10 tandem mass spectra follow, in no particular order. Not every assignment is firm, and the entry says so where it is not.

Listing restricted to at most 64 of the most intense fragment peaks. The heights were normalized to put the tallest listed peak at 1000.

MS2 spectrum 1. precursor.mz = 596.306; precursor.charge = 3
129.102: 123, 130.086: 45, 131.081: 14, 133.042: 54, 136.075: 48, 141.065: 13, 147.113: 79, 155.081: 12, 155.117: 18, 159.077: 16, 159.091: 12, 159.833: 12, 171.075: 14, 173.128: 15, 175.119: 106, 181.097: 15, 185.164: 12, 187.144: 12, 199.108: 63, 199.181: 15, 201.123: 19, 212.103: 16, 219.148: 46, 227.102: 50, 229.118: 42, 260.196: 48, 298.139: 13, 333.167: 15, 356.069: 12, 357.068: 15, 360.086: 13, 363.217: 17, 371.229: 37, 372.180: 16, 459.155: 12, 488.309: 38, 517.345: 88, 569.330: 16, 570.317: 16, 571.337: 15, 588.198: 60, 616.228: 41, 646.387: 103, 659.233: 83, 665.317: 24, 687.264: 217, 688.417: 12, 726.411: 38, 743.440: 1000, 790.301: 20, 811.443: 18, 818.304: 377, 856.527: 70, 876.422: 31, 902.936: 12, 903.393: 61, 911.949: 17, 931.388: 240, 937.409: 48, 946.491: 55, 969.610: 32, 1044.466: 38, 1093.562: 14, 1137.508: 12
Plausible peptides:
1. M[Oxidation]E[Dehydrated]EVEAMLLPETLKR (30%)
2. M[Oxidation]EEVE[Dehydrated]AMLLPETLKR (30%)
3. M[Oxidation]EE[Dehydrated]VEAMLLPETLKR (30%)
Matched peaks (top candidate):
743.440,y6
818.304,b7
931.388,b8
687.264,b6
175.119,y1
646.387,y5
517.345,y4
856.527,y7
199.108,internal-PE-CO
903.393,a8
227.102,internal-PE
229.118,internal-EV
616.228,b5
1044.466,b9
726.411,y6-NH3
969.610,y8
201.123,internal-EV-CO
363.217,y6-H2O++
569.330,internal-PETLK

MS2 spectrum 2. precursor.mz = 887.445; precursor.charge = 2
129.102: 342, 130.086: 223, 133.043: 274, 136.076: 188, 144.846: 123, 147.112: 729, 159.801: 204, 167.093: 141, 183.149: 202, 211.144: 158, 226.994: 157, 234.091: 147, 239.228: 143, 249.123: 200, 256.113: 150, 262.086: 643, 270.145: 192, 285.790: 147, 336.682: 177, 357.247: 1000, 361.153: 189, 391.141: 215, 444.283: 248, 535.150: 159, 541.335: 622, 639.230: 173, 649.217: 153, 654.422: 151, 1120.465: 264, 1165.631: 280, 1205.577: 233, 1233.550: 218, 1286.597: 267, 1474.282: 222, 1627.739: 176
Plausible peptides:
1. FTC[Carbamidomethyl]TVTH[Carbamidomethyl]TDLPSPLK (60%)
2. FTC[Carbamidomethyl]TVTHTD[Carbamidomethyl]LPSPLK (10%)
Matched peaks (top candidate):
357.247,y3
147.112,y1
262.086,internal-TC[Carbamidomethyl]
541.335,y5
129.102,y1-H2O
1165.631,y10
133.043,imm. C(cam)
1120.465,b9
444.283,y4
130.086,y1-NH3
1233.550,b10
391.141,b3-H2O
183.149,internal-LP-CO
249.123,b2
361.153,internal-C[Carbamidomethyl]TV
211.144,internal-LP
654.422,y6
234.091,internal-TC[Carbamidomethyl]-CO

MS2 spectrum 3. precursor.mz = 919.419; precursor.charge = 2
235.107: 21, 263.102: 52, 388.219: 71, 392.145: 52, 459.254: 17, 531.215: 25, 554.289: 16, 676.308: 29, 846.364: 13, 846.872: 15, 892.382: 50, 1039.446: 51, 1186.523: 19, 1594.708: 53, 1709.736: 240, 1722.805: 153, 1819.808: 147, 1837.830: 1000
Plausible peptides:
1. DSGRDYVSQFEGSALGK plus a sodium ion in place of a proton (+21.982 Da), site not determined (40%)
Matched peaks:
1837.830,precursor
1722.805,y16
531.215,b5
846.872,b16++ isotope
846.364,b16++

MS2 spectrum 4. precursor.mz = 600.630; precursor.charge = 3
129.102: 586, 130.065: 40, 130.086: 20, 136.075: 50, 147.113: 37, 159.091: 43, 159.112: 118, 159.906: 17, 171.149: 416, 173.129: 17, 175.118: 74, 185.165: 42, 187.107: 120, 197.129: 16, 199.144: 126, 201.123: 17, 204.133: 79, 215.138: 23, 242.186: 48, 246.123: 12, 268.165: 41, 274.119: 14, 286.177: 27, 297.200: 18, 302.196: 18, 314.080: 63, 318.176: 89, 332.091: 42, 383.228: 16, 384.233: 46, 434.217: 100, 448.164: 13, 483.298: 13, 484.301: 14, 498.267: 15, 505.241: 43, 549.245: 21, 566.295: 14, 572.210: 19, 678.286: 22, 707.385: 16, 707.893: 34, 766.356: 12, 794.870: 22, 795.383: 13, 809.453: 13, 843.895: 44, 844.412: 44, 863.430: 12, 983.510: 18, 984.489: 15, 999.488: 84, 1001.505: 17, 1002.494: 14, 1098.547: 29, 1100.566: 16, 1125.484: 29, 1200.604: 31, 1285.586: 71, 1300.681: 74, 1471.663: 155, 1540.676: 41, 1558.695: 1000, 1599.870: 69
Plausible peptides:
1. LKSWFEPLVEDMQR, carrying a sodium ion in place of a proton (+21.982 Da) at an undetermined site (90%)
Matched peaks:
1558.695,y12
1471.663,y11
434.217,y3
175.118,y1
1285.586,y10
242.186,b2
843.895,y13++
159.091,imm. W
505.241,y8++
1540.676,y12-H2O
549.245,y4
498.267,b4-NH3

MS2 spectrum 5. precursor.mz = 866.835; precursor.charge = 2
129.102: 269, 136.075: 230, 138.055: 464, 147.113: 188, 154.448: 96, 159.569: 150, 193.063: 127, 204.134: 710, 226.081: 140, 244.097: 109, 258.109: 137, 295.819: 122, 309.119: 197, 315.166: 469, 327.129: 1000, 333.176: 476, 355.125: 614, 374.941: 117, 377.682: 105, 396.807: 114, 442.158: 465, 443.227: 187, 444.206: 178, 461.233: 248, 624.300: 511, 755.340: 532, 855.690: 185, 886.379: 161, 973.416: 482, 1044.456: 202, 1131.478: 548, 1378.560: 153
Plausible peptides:
1. AD[Dehydrated]GESC[Carbamidomethyl]SASMMYQEGK (75%)
2. ADGE[Dehydrated]SC[Carbamidomethyl]SASMMYQEGK (10%)
Matched peaks (top candidate):
327.129,a4
204.134,y2
355.125,b4
1131.478,y10
755.340,y6
624.300,y5
973.416,y8
333.176,y3
315.166,y3-H2O
442.158,b5
129.102,y1-H2O
461.233,y4
136.075,imm. Y
1044.456,y9
147.113,y1
443.227,y4-H2O
444.206,y4-NH3
886.379,y7
1378.560,y12
226.081,b3
258.109,internal-QE

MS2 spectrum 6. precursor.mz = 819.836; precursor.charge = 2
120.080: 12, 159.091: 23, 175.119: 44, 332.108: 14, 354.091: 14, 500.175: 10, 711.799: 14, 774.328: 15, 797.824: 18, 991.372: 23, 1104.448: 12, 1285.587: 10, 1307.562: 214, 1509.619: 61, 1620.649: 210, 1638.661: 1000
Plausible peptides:
1. ESDWLGQSMFTC[Carbamidomethyl]R plus a sodium ion in place of a proton (+21.982 Da), site not determined (40%)
Matched peaks:
1638.661,precursor
1509.619,y12
175.119,y1
159.091,imm. W
711.799,y11++
354.091,b3
120.080,imm. F
1285.587,y10

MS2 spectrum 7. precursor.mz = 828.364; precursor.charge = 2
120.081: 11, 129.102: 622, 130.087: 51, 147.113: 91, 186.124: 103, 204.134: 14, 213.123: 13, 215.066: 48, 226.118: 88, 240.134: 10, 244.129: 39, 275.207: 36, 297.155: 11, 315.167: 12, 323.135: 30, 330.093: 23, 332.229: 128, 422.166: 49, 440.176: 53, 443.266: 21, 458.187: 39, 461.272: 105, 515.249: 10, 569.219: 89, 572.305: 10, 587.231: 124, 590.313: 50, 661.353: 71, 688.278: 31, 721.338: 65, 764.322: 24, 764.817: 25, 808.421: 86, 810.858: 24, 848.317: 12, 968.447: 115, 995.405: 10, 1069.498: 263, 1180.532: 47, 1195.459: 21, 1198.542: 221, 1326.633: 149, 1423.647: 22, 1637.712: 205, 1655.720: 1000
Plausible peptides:
1. [Formyl]-ADDKETC[Carbamidomethyl]FAEEGKK (85%)
Matched peaks:
1655.720,precursor
129.102,y1-H2O
1069.498,y9
1198.542,y10
1326.633,y11
332.229,y3
587.231,b5
968.447,y8
461.272,y4
186.124,internal-GK
147.113,y1
569.219,b5-H2O
808.421,y7
661.353,y6
721.338,y12++
440.176,b4-H2O
130.087,y1-NH3
590.313,y5
215.066,b2
1180.532,y10-H2O
458.187,b4
244.129,internal-DK
275.207,y2
688.278,b6
330.093,b3
1423.647,y12-H2O
1195.459,b10
443.266,y4-H2O
315.167,internal-EGK
848.317,b7
120.081,imm. F
297.155,internal-EGK-H2O
572.305,y5-H2O

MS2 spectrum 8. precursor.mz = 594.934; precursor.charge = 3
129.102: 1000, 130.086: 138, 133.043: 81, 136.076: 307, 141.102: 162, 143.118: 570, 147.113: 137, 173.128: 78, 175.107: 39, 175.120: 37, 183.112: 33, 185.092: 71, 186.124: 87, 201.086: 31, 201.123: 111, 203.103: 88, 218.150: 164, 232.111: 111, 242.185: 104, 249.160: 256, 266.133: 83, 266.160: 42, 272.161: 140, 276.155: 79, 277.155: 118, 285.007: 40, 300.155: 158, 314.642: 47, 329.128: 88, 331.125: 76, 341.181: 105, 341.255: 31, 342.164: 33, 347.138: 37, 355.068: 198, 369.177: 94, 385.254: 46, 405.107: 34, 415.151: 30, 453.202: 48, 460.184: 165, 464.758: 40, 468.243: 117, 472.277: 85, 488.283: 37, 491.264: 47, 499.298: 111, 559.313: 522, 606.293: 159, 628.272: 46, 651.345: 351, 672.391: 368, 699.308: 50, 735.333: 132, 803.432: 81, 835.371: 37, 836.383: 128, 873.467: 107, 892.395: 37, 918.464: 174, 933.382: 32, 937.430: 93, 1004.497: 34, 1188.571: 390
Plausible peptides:
1. [Carbamidomethyl]-IEC[Carbamidomethyl]VSAETTEDC[Carbamidomethyl]IAK (50%)
2. IE[Carbamidomethyl]C[Carbamidomethyl]VSAETTEDC[Carbamidomethyl]IAK (20%)
Matched peaks (top candidate):
129.102,y1-H2O
143.118,a1
460.184,b3
218.150,y2
606.293,y5
300.155,b2
272.161,a2
130.086,y1-NH3
147.113,y1
735.333,y6
836.383,y7
201.123,y2-NH3
937.430,y8
329.128,internal-C[Carbamidomethyl]VS-H2O
133.043,imm. C(cam)
699.308,b6-H2O
491.264,y4
628.272,b5-H2O
347.138,internal-C[Carbamidomethyl]VS
405.107,internal-EDC[Carbamidomethyl]

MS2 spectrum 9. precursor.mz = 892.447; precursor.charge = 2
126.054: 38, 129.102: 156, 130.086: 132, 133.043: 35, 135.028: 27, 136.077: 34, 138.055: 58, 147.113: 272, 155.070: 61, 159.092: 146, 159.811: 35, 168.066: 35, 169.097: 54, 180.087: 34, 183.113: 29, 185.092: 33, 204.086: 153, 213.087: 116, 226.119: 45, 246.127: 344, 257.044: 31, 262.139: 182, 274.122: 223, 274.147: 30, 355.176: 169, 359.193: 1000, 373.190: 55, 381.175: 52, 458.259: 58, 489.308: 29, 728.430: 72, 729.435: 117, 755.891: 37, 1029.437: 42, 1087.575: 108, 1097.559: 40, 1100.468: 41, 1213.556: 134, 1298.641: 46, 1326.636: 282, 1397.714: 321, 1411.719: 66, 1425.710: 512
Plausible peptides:
1. C[Carbamidomethyl]LVGEFVSDALLVPDK with a sodium ion in place of a proton (+21.982 Da) (unlocalised) (90%)
Matched peaks:
359.193,y3
1425.710,b13
246.127,a2
1397.714,a13
1326.636,b12
147.113,y1
274.122,b2
262.139,y2
355.176,b3-H2O
129.102,y1-H2O
1213.556,b11
130.086,y1-NH3
213.087,internal-PD
1411.719,y13
458.259,y4
373.190,b3
1298.641,a12
1029.437,b9
1100.468,b10
755.891,y14++
133.043,a1
185.092,internal-PD-CO

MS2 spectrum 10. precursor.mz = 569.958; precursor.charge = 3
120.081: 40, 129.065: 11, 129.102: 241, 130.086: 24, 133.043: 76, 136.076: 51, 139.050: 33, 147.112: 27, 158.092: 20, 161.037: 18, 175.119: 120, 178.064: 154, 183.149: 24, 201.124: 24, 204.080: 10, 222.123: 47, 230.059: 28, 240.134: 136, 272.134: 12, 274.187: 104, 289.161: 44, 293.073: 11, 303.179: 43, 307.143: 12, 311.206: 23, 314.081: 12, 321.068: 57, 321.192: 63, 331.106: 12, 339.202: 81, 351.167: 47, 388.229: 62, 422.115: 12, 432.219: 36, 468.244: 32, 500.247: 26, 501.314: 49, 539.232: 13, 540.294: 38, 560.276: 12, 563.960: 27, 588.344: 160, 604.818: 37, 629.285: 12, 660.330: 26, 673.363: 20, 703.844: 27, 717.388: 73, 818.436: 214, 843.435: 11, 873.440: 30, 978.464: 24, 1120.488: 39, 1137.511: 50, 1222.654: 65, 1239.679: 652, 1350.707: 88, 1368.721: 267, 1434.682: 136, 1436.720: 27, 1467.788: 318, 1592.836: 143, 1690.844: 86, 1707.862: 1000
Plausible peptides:
1. DRLDEVKEQVAEVR with a sodium ion in place of a proton (+21.982 Da); the site is not settled (40%)
Matched peaks:
1707.862,precursor
1592.836,y13
1434.682,b12
175.119,y1
274.187,y2
540.294,y9++
604.818,y10++
563.960,precursor-H2O+++
1436.720,y12
500.247,b4
158.092,y1-NH3
629.285,b5
272.134,b2

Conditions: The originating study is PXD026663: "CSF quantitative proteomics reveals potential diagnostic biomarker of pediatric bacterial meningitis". organism=Homo sapiens. The peptides come from proteins digested with trypsin. Recorded on Q Exactive. Fragment m/z values are singly charged equivalents where a charge could be assigned, and as recorded otherwise.